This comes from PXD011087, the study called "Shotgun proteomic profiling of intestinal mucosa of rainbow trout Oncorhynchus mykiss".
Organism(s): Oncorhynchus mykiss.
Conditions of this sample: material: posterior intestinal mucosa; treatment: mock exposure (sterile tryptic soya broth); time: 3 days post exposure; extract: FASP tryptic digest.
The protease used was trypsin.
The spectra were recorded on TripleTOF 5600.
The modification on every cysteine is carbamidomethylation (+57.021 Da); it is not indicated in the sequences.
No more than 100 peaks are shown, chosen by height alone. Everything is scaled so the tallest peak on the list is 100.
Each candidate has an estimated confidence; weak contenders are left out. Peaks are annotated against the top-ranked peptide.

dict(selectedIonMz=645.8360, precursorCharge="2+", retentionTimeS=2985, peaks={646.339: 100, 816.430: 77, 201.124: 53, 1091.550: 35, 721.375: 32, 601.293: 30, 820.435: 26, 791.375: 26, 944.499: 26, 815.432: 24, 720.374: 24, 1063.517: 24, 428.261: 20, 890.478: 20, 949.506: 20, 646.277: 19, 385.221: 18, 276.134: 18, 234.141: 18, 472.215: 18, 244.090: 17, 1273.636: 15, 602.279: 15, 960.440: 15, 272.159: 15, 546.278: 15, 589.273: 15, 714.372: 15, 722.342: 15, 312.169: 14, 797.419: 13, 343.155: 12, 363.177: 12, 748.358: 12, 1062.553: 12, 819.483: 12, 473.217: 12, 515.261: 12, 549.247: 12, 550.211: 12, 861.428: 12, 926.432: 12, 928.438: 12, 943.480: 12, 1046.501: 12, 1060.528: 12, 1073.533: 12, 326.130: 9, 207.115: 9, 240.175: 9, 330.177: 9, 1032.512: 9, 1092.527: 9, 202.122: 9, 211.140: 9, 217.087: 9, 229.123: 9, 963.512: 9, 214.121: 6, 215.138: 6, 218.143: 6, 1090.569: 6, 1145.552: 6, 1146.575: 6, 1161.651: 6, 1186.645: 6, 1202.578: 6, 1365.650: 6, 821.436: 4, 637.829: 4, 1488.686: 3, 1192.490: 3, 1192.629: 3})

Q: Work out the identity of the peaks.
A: 385.221 is y_3, 601.293 is y_5, 714.372 is y_6, 815.432 is y_7, 943.480 is y_8, 1090.569 is y_9, 201.124 is b_2, 797.419 is y_7-H2O, 1073.533 is y_9-NH3, 330.177 is b_3-H2O

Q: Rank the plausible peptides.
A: SLFQTISEHTK - 0.99

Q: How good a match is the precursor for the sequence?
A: The expected m/z is 645.8381, making the error -3.2 ppm.

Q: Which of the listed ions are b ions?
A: b2.

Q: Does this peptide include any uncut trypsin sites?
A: Count: 0.